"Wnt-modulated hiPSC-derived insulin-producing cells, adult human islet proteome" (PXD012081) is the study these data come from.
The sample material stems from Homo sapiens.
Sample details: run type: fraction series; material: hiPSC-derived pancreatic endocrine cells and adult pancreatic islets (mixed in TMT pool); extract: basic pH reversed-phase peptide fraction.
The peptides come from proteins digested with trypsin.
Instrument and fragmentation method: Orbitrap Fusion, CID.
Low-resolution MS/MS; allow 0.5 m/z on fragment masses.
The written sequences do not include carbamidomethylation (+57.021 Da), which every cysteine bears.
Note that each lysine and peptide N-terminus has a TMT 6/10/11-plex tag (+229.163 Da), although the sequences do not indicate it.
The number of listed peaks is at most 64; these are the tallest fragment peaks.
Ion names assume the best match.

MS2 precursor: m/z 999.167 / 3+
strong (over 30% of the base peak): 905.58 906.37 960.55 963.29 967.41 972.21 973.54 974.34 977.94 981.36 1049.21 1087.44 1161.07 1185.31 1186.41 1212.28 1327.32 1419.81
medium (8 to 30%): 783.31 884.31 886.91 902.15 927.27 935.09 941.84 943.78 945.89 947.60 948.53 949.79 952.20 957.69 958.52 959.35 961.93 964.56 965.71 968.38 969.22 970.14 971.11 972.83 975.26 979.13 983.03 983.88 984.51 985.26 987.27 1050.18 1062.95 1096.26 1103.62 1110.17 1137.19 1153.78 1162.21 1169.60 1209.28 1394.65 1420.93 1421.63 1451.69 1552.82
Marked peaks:
1185.31  y10
974.34  y15++
1096.26  y17++ +ED
1212.28  y19++ +TM
1327.32  y21++ +TE
906.37  b12++
1087.44  b15++ +YAE
1137.19  b16++ +V
Possible identities:
1. LTETMEDGKTMDYAEVSNTFVR, 95%
Modifications: only the fixed ones; Elemental formula: C123[13C]8H209N29[15N]2O44S2; Explained intensity: 18%